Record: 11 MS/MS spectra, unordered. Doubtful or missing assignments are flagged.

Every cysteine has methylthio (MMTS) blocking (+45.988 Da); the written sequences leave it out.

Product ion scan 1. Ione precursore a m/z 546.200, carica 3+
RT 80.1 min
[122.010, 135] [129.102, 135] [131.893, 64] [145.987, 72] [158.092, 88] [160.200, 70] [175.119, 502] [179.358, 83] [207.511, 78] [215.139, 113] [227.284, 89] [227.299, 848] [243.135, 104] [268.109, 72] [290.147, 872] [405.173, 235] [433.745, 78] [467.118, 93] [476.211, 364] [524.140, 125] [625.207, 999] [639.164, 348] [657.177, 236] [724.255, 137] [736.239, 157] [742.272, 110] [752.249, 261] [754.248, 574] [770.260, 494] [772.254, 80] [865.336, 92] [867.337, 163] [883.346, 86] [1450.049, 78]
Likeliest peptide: unknown
Neutral mass: 1635.578 Da

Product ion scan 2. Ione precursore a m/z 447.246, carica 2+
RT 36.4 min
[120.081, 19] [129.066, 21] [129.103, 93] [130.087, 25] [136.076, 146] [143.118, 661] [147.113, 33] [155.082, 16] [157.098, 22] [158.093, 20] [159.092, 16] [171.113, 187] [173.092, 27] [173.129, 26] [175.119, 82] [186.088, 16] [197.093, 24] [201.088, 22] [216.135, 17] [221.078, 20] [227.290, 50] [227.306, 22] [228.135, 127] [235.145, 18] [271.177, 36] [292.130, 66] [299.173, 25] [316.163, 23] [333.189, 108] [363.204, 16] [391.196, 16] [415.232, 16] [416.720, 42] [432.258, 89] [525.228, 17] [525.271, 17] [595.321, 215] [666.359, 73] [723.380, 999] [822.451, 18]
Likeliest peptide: AVQREYK
Assignment confidence: 35%
Neutral mass: 892.477 Da
Annotation: 129.103: y1-H2O; 130.087: y1-NH3; 136.076: immonium Y; 143.118: a2; 147.113: y1; 171.113: b2; 228.135: int VQ; 271.177: a3; 299.173: b3; 595.321: y4; 723.380: y5; 822.451: y6

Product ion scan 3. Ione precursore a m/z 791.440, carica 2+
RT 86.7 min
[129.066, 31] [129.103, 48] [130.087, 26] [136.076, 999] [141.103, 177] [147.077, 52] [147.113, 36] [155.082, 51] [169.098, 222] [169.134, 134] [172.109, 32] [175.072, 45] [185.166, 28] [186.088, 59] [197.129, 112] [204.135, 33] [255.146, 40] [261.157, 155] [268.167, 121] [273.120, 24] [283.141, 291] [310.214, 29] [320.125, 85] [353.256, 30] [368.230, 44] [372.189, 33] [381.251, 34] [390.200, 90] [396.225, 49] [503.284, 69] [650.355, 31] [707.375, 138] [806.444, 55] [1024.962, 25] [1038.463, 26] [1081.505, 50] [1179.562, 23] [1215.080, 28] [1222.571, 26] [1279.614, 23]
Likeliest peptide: no peptide assigned
Neutral mass: 1580.865 Da

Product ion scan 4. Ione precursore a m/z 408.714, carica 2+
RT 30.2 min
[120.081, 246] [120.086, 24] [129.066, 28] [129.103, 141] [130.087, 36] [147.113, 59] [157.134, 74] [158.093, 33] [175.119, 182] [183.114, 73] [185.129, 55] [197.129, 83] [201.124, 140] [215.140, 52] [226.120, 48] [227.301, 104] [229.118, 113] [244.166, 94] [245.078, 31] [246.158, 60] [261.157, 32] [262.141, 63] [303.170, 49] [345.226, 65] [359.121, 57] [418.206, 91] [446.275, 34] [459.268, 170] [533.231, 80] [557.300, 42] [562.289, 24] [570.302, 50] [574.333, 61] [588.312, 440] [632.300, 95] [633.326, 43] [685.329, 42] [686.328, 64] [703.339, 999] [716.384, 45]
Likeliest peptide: IDENVAR
Assignment confidence: 98%
Mods: none | Molecular formula: C33H57N11O13 | Intensity explained: 56% | Neutral mass: 815.413 Da | Residues the ladder does not order: none
Annotation: 158.093: y1-NH3; 175.119: y1; 201.124: a2; 229.118: b2; 245.078: int DE; 246.158: y2; 345.226: y3; 359.121: int DEN; 459.268: y4; 570.302: y5-H2O; 588.312: y5; 685.329: y6-H2O; 703.339: y6

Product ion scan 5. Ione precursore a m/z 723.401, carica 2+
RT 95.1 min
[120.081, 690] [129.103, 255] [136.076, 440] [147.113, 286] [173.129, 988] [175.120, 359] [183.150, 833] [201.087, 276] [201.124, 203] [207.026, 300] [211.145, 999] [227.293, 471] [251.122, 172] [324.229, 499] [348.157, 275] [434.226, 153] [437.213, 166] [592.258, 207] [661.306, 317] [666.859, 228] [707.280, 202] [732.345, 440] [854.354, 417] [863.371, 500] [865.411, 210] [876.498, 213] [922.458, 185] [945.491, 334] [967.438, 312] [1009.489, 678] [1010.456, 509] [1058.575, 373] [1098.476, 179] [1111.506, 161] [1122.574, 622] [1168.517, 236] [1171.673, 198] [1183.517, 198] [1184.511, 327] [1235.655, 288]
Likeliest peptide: unknown
Neutral mass: 1444.787 Da

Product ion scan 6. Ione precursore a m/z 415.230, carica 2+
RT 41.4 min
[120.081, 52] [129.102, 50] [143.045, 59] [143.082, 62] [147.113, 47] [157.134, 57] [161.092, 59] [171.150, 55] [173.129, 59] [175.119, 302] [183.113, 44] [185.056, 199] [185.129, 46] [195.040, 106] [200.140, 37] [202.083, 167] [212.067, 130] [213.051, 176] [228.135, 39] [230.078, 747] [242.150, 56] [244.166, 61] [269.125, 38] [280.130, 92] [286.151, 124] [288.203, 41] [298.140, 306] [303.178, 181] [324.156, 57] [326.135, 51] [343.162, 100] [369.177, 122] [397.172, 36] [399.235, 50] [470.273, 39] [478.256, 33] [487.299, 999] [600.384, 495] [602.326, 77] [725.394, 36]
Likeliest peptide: DNLALQR
Assignment confidence: 40%
Neutral mass: 828.445 Da
Annotation: 157.134: int LA-CO; 175.119: y1; 185.129: int LA; 200.140: int NL-CO; 202.083: a2; 212.067: b2-H2O; 213.051: b2-NH3; 228.135: int NL; 230.078: b2; 242.150: int LQ; 286.151: y2-NH3; 303.178: y2; 326.135: b3-NH3; 343.162: b3; 397.172: b4-NH3; 399.235: y3-NH3; 470.273: y4-NH3; 487.299: y4; 600.384: y5

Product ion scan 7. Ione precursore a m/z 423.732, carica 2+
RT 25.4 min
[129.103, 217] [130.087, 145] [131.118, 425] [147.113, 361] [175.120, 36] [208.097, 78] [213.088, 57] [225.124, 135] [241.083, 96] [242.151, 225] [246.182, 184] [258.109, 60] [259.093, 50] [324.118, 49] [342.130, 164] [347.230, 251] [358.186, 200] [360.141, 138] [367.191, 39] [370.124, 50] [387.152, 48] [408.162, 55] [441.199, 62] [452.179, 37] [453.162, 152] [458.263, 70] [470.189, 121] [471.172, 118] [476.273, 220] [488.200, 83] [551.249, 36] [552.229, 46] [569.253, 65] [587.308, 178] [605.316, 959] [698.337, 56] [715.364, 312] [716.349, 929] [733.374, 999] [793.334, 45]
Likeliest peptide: IQEETVK
Assignment confidence: 98%
Mods: none | Molecular formula: C36H63N9O14 | Intensity explained: 80% | Neutral mass: 845.449 Da | Residues the ladder does not order: none
Annotation: 129.103: y1-H2O; 130.087: y1-NH3; 147.113: y1; 225.124: b2-NH3; 241.083: int EE-H2O; 242.151: b2; 246.182: y2; 258.109: int QE; 259.093: int EE; 342.130: int EET-H2O; 347.230: y3; 358.186: y6-H2O²⁺; 360.141: int EET; 367.191: y6²⁺; 387.152: int QEE; 458.263: y4-H2O; 476.273: y4; 488.200: int QEET; 587.308: y5-H2O; 605.316: y5; 715.364: y6-H2O; 716.349: y6-NH3; 733.374: y6

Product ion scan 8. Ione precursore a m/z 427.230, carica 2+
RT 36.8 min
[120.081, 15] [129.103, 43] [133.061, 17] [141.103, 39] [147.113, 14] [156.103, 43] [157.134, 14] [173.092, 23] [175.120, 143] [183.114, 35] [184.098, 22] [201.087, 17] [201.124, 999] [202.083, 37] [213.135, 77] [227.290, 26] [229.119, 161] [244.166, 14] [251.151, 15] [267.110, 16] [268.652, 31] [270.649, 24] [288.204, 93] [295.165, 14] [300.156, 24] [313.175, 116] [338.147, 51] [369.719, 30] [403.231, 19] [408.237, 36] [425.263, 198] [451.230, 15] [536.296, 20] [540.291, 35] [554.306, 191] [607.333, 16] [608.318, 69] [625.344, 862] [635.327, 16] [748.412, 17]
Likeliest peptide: DIAEHLR
Assignment confidence: 95%
Mods: none | Molecular formula: C36H60N12O12 | Intensity explained: 86% | Neutral mass: 852.445 Da | Residues the ladder does not order: none
Annotation: 173.092: int AE-CO; 175.120: y1; 201.087: int AE; 201.124: a2; 229.119: b2; 251.151: int HL; 267.110: int EH; 268.652: y4-H2O²⁺; 288.204: y2; 300.156: b3; 313.175: y5²⁺; 338.147: int AEH; 369.719: y6²⁺; 408.237: y3-NH3; 425.263: y3; 451.230: int IAEH; 536.296: y4-H2O; 554.306: y4; 607.333: y5-H2O; 608.318: y5-NH3; 625.344: y5

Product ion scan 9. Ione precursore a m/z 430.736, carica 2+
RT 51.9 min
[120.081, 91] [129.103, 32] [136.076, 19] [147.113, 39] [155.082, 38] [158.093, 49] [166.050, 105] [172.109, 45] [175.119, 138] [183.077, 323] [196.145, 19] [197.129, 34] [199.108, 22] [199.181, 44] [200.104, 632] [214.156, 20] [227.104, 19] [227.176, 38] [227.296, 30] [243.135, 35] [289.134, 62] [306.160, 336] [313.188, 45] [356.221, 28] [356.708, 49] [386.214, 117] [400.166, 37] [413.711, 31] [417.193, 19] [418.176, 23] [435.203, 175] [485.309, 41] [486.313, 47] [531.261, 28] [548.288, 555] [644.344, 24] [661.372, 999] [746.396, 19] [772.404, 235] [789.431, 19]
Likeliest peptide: AQLEPFR
Assignment confidence: 75%
Neutral mass: 859.457 Da
Annotation: 120.081: immonium F; 158.093: y1-NH3; 172.109: a2; 175.119: y1; 183.077: b2-NH3; 199.108: int EP-CO; 200.104: b2; 227.104: int EP; 243.135: int LE; 313.188: b3; 386.214: y6-H2O²⁺; 531.261: y4-NH3; 548.288: y4; 644.344: y5-NH3; 661.372: y5; 772.404: y6-NH3; 789.431: y6

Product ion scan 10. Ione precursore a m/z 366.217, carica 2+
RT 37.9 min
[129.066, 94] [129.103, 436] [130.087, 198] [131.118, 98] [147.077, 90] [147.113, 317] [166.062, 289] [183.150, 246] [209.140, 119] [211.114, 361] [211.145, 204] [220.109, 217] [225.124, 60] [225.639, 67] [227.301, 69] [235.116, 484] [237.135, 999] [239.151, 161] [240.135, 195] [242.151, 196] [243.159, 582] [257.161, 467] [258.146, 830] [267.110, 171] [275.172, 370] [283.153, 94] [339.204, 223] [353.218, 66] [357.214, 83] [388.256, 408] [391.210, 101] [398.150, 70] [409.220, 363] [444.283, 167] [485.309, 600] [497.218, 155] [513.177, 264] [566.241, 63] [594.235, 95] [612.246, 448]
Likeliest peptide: unassigned
Neutral mass: 730.419 Da

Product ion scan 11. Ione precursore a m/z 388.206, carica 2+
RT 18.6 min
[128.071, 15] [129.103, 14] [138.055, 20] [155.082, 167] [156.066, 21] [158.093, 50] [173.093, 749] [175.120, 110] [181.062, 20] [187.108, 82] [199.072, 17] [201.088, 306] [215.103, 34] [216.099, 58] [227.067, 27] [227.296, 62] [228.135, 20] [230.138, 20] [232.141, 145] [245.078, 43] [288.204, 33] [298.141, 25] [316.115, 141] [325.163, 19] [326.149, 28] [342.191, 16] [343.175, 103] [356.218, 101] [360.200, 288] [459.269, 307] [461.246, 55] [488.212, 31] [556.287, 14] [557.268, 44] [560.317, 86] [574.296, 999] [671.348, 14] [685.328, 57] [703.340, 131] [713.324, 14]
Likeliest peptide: NTTNGLR
Assignment confidence: 30%
Neutral mass: 774.397 Da
Annotation: 158.093: y1-NH3; 175.120: y1; 199.072: b2-NH3; 216.099: b2; 230.138: y4²⁺; 288.204: y2; 459.269: y4; 488.212: b5; 560.317: y5

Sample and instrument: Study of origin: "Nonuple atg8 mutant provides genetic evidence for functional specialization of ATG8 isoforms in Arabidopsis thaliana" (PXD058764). In terms of species, the sample is from Arabidopsis thaliana. Sample conditions: strain: Col-0; material: seedlings, 7-day-old; extract: streptavidin pull-down of biotinylated proteins, on-bead trypsin digest. Enzyme: trypsin. Precursors were fragmented using HCD; instrument: Orbitrap Exploris 480.